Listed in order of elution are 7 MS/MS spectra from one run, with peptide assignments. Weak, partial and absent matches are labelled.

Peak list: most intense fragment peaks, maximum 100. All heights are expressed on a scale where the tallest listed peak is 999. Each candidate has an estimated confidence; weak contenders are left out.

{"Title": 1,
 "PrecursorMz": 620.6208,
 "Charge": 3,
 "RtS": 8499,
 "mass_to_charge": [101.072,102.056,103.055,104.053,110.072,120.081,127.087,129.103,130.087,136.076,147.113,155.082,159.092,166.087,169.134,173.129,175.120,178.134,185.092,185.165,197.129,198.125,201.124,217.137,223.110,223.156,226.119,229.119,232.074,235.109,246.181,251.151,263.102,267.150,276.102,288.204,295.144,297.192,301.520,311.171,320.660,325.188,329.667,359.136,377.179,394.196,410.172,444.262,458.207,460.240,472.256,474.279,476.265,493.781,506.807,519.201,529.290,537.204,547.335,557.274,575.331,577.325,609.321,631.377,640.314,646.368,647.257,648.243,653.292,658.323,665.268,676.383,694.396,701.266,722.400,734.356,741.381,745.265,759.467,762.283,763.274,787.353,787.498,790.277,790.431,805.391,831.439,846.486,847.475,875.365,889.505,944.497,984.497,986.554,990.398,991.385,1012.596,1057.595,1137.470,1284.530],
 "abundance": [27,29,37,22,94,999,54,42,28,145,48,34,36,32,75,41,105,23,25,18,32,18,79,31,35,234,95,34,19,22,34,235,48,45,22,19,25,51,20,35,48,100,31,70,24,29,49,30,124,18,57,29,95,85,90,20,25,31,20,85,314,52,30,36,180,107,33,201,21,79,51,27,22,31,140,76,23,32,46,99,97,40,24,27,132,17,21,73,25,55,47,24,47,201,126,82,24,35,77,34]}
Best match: no reliable match

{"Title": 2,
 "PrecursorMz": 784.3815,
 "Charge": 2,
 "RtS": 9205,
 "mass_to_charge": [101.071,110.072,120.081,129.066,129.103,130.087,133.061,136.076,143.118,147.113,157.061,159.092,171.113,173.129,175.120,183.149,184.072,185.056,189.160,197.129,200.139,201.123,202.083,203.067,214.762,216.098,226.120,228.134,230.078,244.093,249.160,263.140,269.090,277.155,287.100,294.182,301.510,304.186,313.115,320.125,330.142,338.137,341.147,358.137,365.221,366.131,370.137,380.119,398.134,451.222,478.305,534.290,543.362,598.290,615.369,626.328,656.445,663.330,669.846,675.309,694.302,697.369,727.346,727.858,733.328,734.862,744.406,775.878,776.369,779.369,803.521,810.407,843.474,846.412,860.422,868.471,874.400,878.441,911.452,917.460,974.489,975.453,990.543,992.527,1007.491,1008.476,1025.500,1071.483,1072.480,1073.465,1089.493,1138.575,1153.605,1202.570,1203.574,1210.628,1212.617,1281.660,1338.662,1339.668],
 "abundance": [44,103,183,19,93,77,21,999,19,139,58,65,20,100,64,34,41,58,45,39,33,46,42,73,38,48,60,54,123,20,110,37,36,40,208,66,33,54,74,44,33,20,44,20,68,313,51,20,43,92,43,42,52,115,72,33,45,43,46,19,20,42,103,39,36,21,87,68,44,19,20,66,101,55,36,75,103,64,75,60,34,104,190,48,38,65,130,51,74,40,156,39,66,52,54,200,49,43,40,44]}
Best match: NN(deam)GAGYFVEHLAFK
Estimated confidence: 90%
Close rivals: N(deam)NGAGYFVEHLAFK 10%
Calculated mass: 1566.7467 Da
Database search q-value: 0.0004
Annotation, taking the likeliest candidate:
136.076 → Y immonium
287.100 → b(3)
1210.628 → y(10)
990.543 → y(8)
120.081 → F immonium
147.113 → y(1)
230.078 → b(2)
110.072 → H immonium
843.474 → y(7)
129.103 → y(1)-H2O
744.406 → y(6)
130.087 → y(1)-NH3
615.369 → y(5)
365.221 → y(3)
1153.605 → y(9)
294.182 → y(2)
669.846 → y(12)(2+)
101.071 → internal GA-CO
478.305 → y(4)
398.134 → b(5)-NH3
1281.660 → y(11)
202.083 → a(2)
277.155 → y(2)-NH3
269.090 → b(3)-H2O
330.142 → a(4)
358.137 → b(4)
244.093 → internal N(deam)GA
129.066 → internal GA

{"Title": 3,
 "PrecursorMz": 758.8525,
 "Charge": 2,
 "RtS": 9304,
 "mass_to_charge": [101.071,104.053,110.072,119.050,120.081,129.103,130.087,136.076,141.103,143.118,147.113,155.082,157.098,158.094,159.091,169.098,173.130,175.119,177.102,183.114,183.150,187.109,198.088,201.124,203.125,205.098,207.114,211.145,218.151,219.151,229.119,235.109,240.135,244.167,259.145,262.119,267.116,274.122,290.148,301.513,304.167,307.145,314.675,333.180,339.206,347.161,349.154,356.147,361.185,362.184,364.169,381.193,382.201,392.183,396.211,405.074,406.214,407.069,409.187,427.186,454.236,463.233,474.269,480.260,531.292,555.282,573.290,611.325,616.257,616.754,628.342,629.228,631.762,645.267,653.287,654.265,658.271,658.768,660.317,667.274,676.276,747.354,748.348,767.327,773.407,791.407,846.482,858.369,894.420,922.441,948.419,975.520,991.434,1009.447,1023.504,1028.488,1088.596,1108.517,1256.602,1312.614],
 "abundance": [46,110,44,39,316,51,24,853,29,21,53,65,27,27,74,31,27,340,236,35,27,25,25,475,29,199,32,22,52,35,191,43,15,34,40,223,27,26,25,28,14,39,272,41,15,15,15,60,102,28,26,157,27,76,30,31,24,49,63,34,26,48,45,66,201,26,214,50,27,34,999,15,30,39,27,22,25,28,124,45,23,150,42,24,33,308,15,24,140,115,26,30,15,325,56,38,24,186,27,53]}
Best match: GFGFVDFSSPE(me)DAK
Estimated confidence: 85%
Calculated mass: 1515.6882 Da
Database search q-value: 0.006
Annotation:
201.124 → y(2)-NH3
1009.447 → y(9)
120.081 → F immonium
177.102 → a(2)
262.119 → b(3)
573.290 → y(5)
205.098 → b(2)
1108.517 → y(10)
381.193 → a(4)
747.354 → y(7)
894.420 → y(8)
660.317 → y(6)
409.187 → b(4)
356.147 → internal PE(me)D
1312.614 → y(12)
147.113 → y(1)
218.151 → y(2)
129.103 → y(1)-H2O
333.180 → y(3)
427.186 → internal PE(me)DA
555.282 → y(5)-H2O
130.087 → y(1)-NH3
991.434 → y(9)-H2O
304.167 → internal GFV

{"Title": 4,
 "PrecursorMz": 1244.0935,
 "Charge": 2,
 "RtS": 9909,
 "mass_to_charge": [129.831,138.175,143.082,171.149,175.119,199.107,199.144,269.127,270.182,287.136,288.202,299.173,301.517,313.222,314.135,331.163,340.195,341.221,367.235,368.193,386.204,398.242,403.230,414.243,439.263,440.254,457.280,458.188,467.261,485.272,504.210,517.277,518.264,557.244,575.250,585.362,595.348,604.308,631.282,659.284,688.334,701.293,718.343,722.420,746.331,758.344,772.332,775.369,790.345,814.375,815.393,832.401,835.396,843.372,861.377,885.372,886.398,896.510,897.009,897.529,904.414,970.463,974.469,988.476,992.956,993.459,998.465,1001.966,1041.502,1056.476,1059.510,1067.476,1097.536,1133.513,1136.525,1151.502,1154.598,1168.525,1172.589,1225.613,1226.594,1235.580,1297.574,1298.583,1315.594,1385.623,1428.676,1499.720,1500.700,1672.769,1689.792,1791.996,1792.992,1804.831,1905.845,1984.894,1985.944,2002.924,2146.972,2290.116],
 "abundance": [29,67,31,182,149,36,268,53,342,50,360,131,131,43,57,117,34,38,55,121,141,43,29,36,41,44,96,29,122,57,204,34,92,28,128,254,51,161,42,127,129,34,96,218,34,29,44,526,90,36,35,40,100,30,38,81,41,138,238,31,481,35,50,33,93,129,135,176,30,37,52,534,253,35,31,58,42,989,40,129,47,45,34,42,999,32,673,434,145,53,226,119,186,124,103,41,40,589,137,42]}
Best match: VVAAGSPTDW(kyn)ALFTYEGNSNDLR
Estimated confidence: 90%
Calculated mass: 2486.1714 Da
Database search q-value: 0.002
Annotation:
1315.594 → y(11)
1168.525 → y(10)
1428.676 → y(12)
2002.924 → y(17)
1067.476 → y(9)
775.369 → y(7)
904.414 → y(8)
1499.720 → y(13)
288.202 → y(2)
270.182 → b(3)
199.144 → b(2)
1689.792 → y(14)
504.210 → internal PTDW(kyn)
171.149 → a(2)
1001.966 → y(17)(2+)
604.308 → y(5)
175.119 → y(1)
386.204 → y(3)-NH3
2146.972 → y(19)
299.173 → internal VAAG
688.334 → internal PTDW(kyn)AL
993.459 → y(17)-NH3(2+)
575.250 → internal PTDW(kyn)A
1804.831 → y(15)
467.261 → b(6)-H2O
1905.845 → y(16)
718.343 → y(6)
457.280 → a(6)
992.956 → y(17)-H2O(2+)
1151.502 → y(10)-NH3
314.135 → internal PTD
485.272 → b(6)
1672.769 → y(14)-NH3
1059.510 → b(11)
287.136 → internal AAGS
1235.580 → parent-NH3(2+)
398.242 → b(5)
313.222 → a(4)
1298.583 → y(11)-H2O 13C
1154.598 → b(12)-H2O
886.398 → y(8)-H2O
1984.894 → y(17)-H2O
1172.589 → b(12)
341.221 → b(4)
199.107 → internal PT
970.463 → b(10)-H2O
1297.574 → y(11)-H2O
517.277 → y(4)
988.476 → b(10)
1136.525 → y(21)-NH3(2+)
143.082 → internal AA
1041.502 → b(11)-H2O
403.230 → y(3)
758.344 → y(7)-NH3

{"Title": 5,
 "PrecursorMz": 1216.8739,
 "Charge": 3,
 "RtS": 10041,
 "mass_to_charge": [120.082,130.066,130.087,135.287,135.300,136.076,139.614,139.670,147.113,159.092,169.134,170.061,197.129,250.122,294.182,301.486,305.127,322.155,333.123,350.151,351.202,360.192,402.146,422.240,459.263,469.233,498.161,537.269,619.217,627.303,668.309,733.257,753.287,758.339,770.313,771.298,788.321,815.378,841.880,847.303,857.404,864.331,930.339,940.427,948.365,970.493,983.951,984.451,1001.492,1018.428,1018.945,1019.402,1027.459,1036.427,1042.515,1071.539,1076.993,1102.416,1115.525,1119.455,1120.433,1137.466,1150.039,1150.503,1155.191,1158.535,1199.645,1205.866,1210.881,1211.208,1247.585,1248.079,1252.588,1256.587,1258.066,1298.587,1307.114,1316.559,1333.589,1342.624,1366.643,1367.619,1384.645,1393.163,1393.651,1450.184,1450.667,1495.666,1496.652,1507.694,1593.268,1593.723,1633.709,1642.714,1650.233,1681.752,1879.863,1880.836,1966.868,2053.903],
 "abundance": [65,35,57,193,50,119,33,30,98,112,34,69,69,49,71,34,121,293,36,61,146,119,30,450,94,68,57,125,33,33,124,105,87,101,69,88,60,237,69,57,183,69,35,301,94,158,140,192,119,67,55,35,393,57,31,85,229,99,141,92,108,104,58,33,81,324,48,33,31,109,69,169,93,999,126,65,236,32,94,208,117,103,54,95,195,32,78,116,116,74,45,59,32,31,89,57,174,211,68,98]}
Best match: WYN(deam)GNNNTATPVYVSSPTWENHNSVFMDAGFK
Estimated confidence: 85%
Close rivals: WYNGN(deam)NNTATPVYVSSPTWENHNSVFMDAGFK 5%
Calculated mass: 3647.6052 Da
Annotation, taking the likeliest candidate:
1256.587 → y(22)(2+)
422.240 → y(4)
1027.459 → y(18)(2+)
1158.535 → y(20)(2+)
940.427 → y(16)(2+)
322.155 → a(2)
815.378 → y(7)
1307.114 → y(23)(2+)
1076.993 → y(19)(2+)
1342.624 → y(24)(2+)
984.451 → y(9)-NH3
1879.863 → y(16)
1248.079 → y(22)-NH3(2+)
351.202 → y(3)
1115.525 → y(10)
983.951 → y(17)(2+)
537.269 → y(5)
668.309 → y(6)
360.192 → internal PVY
1001.492 → y(9)
136.076 → Y immonium
1366.643 → y(12)
1496.652 → b(13)
1495.666 → y(13)
159.092 → W immonium
1211.208 → parent-NH3(3+)
1120.433 → b(10)-NH3
733.257 → b(6)-NH3
1137.466 → b(10)
2053.903 → y(18)
147.113 → y(1)
1393.163 → y(25)(2+)
459.263 → internal PVYV
1333.589 → b(12)
948.365 → b(8)-NH3
1252.588 → y(11)
1119.455 → b(10)-H2O
1650.233 → y(30)(2+)
294.182 → y(2)
197.129 → internal PV
864.331 → b(7)
1247.585 → y(22)-H2O(2+)
1966.868 → y(17)
120.082 → F immonium
1298.587 → y(23)-NH3(2+)
350.151 → b(2)
847.303 → b(7)-NH3
1681.752 → y(14)
130.087 → y(1)-NH3
1036.427 → b(9)
1018.945 → y(18)-NH3(2+)
1384.645 → y(25)-NH3(2+)
1019.402 → b(9)-NH3
169.134 → internal PV-CO
619.217 → b(5)-NH3
1450.184 → y(26)(2+)
1316.559 → b(12)-NH3
1210.881 → parent-H2O(3+)

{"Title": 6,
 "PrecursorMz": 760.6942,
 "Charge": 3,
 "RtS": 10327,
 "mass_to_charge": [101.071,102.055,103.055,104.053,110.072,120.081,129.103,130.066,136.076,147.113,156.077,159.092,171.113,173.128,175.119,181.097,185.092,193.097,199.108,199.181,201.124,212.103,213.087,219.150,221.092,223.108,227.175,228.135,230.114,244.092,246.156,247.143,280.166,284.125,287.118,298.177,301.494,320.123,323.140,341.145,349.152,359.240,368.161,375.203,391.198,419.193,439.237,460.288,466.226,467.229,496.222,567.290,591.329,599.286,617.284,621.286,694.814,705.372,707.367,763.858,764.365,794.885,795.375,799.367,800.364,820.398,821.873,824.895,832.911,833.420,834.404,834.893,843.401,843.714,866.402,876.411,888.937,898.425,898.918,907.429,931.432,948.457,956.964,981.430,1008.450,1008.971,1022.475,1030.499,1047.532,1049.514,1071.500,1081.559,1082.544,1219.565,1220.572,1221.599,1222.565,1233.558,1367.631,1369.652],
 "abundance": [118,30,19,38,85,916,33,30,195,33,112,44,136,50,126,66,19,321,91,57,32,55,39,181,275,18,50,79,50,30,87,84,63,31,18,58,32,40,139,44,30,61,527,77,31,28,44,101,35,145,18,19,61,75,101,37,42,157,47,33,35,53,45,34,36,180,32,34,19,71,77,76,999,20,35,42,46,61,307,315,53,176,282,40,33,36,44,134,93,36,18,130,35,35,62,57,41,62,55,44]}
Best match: GYFVQPTVFGDVQDNMTIAR, carrying a sodium ion in place of a proton (+21.982 Da) at an undetermined site
Estimated confidence: 90%
Annotation:
843.401 → y(15)(2+)
120.081 → F immonium
368.161 → b(3)
193.097 → a(2)
907.429 → y(16)(2+)
898.918 → y(16)-NH3(2+)
956.964 → y(17)(2+)
221.092 → b(2)
136.076 → Y immonium
219.150 → internal FV-CO
820.398 → y(7)
948.457 → y(8)
705.372 → y(6)
467.229 → b(4)
171.113 → internal PT-CO
1030.499 → y(18)(2+)
175.119 → y(1)
101.071 → Q immonium
460.288 → y(4)
1047.532 → y(9)
199.108 → internal PT
246.156 → y(2)
247.143 → internal FV
228.135 → internal VQ
375.203 → internal FVQ
834.404 → y(15)-H2O(2+)
834.893 → y(15)-NH3(2+)
181.097 → internal PT-H2O
280.166 → internal PTV-H2O
1233.558 → b(11)
898.425 → y(16)-H2O(2+)
359.240 → y(3)
591.329 → y(5)
298.177 → internal PTV
931.432 → y(8)-NH3
173.128 → internal TV-CO
439.237 → a(4)
694.814 → y(12)(2+)
104.053 → M immonium
621.286 → y(11)(2+)
201.124 → internal TV
244.092 → internal QD

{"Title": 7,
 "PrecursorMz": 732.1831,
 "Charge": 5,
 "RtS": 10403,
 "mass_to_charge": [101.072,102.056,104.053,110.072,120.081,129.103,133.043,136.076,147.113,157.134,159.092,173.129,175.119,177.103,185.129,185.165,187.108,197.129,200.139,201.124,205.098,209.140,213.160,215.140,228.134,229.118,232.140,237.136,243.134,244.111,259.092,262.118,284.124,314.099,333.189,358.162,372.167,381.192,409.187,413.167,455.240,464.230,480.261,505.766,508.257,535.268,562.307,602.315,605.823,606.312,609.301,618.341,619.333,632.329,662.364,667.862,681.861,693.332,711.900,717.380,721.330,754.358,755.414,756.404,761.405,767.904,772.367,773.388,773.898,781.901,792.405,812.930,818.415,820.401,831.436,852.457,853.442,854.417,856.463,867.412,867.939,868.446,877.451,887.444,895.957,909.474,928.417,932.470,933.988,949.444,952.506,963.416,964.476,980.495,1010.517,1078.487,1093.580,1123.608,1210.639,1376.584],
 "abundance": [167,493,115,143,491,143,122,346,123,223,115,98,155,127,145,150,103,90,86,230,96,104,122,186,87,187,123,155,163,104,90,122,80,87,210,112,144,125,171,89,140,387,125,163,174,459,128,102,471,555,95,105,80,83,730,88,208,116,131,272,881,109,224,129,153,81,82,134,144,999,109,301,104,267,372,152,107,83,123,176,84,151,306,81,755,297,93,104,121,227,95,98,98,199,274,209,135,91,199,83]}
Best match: HVGDLGNVTAK(cam)GGVAEVEIEDSVISLTGPHC(cam)IIGR
Estimated confidence: 70%
Annotation:
781.901 → b(16)(2+)
895.957 → b(18)(2+)
662.364 → y(12)(2+)
102.056 → E immonium
605.823 → y(11)(2+)
831.436 → b(17)(2+)
877.451 → y(16)(2+)
812.930 → y(15)(2+)
909.474 → y(8)
1010.517 → y(9)
717.380 → b(15)(2+)
201.124 → internal VT
755.414 → y(14)(2+)
681.861 → b(14)(2+)
1210.639 → y(11)
229.118 → internal DL
215.140 → internal LT
409.187 → b(4)
505.766 → y(9)(2+)
243.134 → internal EI
175.119 → y(1)
237.136 → b(2)
852.457 → y(7)
868.446 → y(16)-H2O(2+)
185.165 → internal VI-CO
110.072 → H immonium
455.240 → y(8)(2+)
773.388 → b(16)-NH3(2+)
711.900 → y(13)(2+)
562.307 → y(10)(2+)
381.192 → a(4)
232.140 → y(2)
133.043 → C(cam) immonium
213.160 → internal VI
933.988 → y(17)(2+)
693.332 → b(7)
358.162 → internal EVE
792.405 → b(8)
618.341 → y(5)
209.140 → a(2)
187.108 → internal SV
173.129 → internal VT-CO
205.098 → b(4)(2+)
952.506 → b(19)(2+)
1123.608 → y(10)
197.129 → internal LT-H2O
228.134 → internal GVA
632.329 → b(13)(2+)
887.444 → b(18)-NH3(2+)

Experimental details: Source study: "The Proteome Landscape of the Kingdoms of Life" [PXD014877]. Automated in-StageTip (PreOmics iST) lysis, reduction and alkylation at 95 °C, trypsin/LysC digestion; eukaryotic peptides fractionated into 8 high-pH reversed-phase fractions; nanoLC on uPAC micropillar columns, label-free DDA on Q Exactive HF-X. Sample conditions: organism: Gallus gallus; fraction: high-pH fraction 7. Digested with trypsin. The experiment used HCD for fragmentation.